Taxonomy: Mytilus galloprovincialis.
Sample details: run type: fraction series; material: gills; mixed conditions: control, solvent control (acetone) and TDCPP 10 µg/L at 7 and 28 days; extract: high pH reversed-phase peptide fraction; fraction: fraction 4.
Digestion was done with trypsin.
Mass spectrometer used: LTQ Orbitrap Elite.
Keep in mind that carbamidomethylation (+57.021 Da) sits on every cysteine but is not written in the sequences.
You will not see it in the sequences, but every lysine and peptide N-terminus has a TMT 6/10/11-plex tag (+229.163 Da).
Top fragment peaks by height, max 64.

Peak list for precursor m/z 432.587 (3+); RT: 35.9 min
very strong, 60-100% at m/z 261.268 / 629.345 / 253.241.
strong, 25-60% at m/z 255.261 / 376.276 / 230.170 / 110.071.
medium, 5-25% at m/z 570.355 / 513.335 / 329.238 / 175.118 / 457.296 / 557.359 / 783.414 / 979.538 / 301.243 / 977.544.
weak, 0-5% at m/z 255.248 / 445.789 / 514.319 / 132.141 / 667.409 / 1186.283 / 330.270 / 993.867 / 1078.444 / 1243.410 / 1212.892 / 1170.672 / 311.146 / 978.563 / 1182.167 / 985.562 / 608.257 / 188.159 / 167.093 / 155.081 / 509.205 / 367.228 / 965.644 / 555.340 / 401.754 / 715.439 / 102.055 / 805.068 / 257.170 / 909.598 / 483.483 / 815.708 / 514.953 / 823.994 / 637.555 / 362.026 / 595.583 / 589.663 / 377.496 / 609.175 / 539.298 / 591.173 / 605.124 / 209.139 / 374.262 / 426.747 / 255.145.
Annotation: y1 (376.28) | y2 (513.34) | y2++ (257.17) | y3 (570.36) | y4 (667.41) | b1 (329.24) | b2 (457.30) | b3 (514.32) | b4 (629.35) | b6 (783.41) | a1 (301.24) | imm. H (110.07) | whole tag (230.17)
Peptide call: VQGDPGHK
Posterior probability: 99%
Alternative assignments: -
Calculated monoisotopic mass: 1294.7399 Da
Bond coverage: 7 of 7
Observed mass: 1294.739 Da